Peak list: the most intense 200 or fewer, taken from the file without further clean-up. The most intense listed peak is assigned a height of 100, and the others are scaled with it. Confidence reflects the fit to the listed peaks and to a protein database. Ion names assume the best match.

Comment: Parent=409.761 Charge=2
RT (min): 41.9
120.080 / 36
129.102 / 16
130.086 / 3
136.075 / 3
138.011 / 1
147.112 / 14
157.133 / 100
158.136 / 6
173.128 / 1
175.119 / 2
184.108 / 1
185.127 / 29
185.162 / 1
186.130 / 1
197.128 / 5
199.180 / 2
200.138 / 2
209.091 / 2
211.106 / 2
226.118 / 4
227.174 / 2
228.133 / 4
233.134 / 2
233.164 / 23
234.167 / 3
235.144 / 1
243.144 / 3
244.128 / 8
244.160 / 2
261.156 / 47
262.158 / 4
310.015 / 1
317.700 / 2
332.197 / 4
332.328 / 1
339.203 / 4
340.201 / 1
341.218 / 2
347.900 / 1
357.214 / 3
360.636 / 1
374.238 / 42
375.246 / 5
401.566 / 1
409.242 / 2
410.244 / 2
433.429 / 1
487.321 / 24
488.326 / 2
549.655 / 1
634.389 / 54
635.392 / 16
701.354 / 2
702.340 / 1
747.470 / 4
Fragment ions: y1 +K at 147.112, y2 +N at 261.156, y3 +L at 374.238, y4 +I at 487.321, y5 +F at 634.389, y5(2+) at 317.700, y6 +L at 747.470, b2 +AL at 185.127, b3 +F at 332.197, y1-H2O at 129.102, y1-NH3 at 130.086, y2-H2O at 243.144, y2-NH3 at 244.128, y3-NH3 at 357.214, a2 at 157.133, int(IL-CO) at 199.180, int(LN-CO) at 200.138, int(IL) at 227.174, int(LN) at 228.133, int(ILN) at 341.218, imm F at 120.080, a2 13C at 158.136, b2 13C at 186.130, y2 13C at 262.158, y4 13C at 488.326, y5 13C at 635.392
Candidate: ALFILNK
ID confidence: 99%
Formula: C40H67N9O9
Share of listed intensity explained: 85%
Cleavages seen: 6 of 6
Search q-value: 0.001
Species: Caenorhabditis elegans
Observed mass: 817.507 Da

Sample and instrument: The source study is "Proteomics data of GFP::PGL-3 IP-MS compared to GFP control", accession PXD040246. This sample is of Caenorhabditis elegans origin. The sample: material: embryos; treatment: heat stress (26 °C); extract: GFP-Trap immunoprecipitation. Digestion protease: trypsin. Spectra from Orbitrap Exploris 480, fragmentation method HCD.